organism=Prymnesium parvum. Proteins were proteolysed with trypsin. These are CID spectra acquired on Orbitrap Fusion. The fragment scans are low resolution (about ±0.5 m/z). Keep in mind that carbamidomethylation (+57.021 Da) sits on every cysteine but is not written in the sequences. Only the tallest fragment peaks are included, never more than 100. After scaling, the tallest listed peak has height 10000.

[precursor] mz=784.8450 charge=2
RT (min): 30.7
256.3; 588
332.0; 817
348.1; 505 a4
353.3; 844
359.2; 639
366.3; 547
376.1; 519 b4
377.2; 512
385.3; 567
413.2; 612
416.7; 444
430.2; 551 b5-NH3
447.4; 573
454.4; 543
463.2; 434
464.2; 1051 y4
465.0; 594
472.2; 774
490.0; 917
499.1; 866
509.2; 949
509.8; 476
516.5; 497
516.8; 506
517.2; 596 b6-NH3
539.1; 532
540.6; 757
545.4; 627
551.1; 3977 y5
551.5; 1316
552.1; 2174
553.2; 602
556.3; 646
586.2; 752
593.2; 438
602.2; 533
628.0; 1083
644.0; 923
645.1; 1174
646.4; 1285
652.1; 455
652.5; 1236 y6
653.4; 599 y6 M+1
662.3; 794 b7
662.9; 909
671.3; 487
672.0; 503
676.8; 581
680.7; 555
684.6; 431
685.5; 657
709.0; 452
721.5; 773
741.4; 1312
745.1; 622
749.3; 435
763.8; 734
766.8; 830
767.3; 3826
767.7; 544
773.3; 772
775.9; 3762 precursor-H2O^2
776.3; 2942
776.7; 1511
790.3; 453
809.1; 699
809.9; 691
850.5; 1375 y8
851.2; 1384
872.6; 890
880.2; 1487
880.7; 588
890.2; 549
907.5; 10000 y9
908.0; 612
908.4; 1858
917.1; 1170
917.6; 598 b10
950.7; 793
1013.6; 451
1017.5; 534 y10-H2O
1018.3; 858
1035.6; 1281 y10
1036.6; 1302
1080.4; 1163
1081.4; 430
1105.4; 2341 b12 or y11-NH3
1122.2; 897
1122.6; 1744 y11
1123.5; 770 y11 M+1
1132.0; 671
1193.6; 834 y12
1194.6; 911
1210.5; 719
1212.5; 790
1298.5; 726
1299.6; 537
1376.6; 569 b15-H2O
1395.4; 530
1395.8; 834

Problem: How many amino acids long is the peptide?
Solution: Its length is 16 residues.

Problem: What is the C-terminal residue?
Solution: R, arginine.

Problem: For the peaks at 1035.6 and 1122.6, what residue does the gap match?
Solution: Between the peaks lies a gap of 87.0, matching serine (S), for which the residue mass is 87.0.

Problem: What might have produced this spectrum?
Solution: GNFGASQGPTTSSSDR (0.99)

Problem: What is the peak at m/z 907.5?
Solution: Peak m/z 907.5 -> y9: the last 9 residues (GPTTSSSDR), charge 1+.

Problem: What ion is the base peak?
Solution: The ion at m/z 907.5 is y9, corresponding to the last 9 residues (GPTTSSSDR), charge 1+.